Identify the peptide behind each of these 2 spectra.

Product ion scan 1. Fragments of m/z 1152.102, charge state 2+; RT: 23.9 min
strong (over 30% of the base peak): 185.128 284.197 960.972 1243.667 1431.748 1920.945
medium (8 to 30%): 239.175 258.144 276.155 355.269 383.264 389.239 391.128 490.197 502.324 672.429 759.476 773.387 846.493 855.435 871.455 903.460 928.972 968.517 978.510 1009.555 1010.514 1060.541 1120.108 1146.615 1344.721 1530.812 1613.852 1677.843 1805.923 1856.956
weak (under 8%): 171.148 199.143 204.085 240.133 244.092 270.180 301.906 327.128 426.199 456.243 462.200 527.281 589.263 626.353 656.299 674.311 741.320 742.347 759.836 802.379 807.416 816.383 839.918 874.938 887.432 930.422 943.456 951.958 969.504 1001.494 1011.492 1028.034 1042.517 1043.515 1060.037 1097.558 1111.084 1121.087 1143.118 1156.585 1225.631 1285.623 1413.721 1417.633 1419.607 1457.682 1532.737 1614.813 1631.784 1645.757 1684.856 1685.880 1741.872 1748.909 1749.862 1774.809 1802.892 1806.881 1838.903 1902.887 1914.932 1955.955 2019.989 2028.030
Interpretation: LAVVN(+0.98)GAM(+15.99)VSTPHYSSGLLIEK
Posterior probability: 99%
Matched peaks:
| m/z | ion |
|---|---|
| 1243.67 | y11 |
| 284.20 | b3 |
| 1431.75 | y13 |
| 185.13 | b2 |
| 960.97 | y18++ |
| 1920.95 | y18 |
| 903.46 | y17++ |
| 846.49 | y8 |
| 1010.51 | y19++ |
| 276.16 | y2 |
| 1530.81 | y14 |
| 389.24 | y3 |
| 1344.72 | y12 |
| 1009.56 | y9 |
| 928.97 | y18-CH4SO++ |
| 1120.11 | prec-CH4SO++ |
| 502.32 | y4 |
| 871.46 | y17-CH4SO++ |
| 258.14 | y2-H2O |
| 978.51 | y19-CH4SO++ |
| 1146.62 | y10 |
| 855.44 | b9-NH3 |
| 1060.54 | b11 |
| 1613.85 | y15-CH4SO |
| 391.13 | internal N(+0.98)GAM(+15.99) |
| 355.27 | a4 |
| 773.39 | b8 |
| 383.26 | b4 |
| 672.43 | y6 |
| 1677.84 | y15 |
| 1805.92 | y17 |
| 626.35 | b7 |
| 1043.52 | b11-NH3 |
| 1060.04 | y20++ |
| 1748.91 | y16 |
| 816.38 | b16++ |
| 874.94 | y16++ |
| 171.15 | internal VV-CO |
| 1042.52 | b11-H2O |
| 951.96 | y18-H2O++ |
| 2019.99 | y19 |
| 270.18 | internal AVV |
| 2028.03 | b20 |
| 1001.49 | y19-H2O++ |
| 1413.72 | y13-H2O |
| 1631.78 | b16 |
| 1028.03 | y20-CH4SO++ |
| 244.09 | internal N(+0.98)GA |
| 199.14 | internal VV |

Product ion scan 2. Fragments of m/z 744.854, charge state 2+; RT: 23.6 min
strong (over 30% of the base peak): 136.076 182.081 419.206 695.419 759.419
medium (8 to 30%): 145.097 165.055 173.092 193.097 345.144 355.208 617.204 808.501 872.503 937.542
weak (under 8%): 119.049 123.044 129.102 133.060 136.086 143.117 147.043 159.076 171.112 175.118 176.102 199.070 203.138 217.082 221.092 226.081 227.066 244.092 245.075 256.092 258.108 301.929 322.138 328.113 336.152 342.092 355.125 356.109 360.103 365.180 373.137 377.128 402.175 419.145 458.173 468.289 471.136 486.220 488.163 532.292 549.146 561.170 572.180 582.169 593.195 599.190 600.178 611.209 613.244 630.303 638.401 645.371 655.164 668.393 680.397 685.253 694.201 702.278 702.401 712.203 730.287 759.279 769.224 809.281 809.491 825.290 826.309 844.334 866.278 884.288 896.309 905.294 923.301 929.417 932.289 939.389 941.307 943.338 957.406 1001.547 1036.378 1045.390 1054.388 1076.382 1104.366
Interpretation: N(+0.98)EDQEIGGIIPM(+15.99)R
Posterior probability: 90%
Lower-ranked matches: N(+0.98)EDQEIGGIIP(+15.99)MR, 5%
Too few site-determining ions to place the modification firmly.
Matched peaks under the best match:
| m/z | ion |
|---|---|
| 419.21 | y3 |
| 695.42 | y7-CH4SO |
| 759.42 | y7 |
| 808.50 | y8-CH4SO |
| 355.21 | y3-CH4SO |
| 872.50 | y8 |
| 617.20 | b5 |
| 937.54 | y9-CH4SO |
| 373.14 | internal EDQ |
| 532.29 | y4 |
| 245.08 | b2 |
| 360.10 | b3 |
| 1001.55 | y9 |
| 638.40 | y6-CH4SO |
| 702.40 | y6 |
| 730.29 | b6 |
| 600.18 | b5-NH3 |
| 488.16 | b4 |
| 217.08 | a2 |
| 468.29 | y4-CH4SO |
| 599.19 | b5-H2O |
| 471.14 | b4-NH3 |
| 175.12 | y1 |
| 402.18 | y3-NH3 |
| 844.33 | b8 |
| 645.37 | y5 |
| 826.31 | b8-H2O |
| 939.39 | b9-H2O |
| 355.13 | internal EDQ-H2O |
| 342.09 | b3-H2O |
| 227.07 | b2-H2O |
| 957.41 | b9 |
| 929.42 | a9 |
| 486.22 | internal DQEI |

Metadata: The sample was taken from Mus musculus. Experimental condition: strain: C57BL/6N; material: colonic mucus, MUC2 gel band; genotype: wild type. The protease used was trypsin. MS/MS on Q Exactive HF, fragmentation by HCD.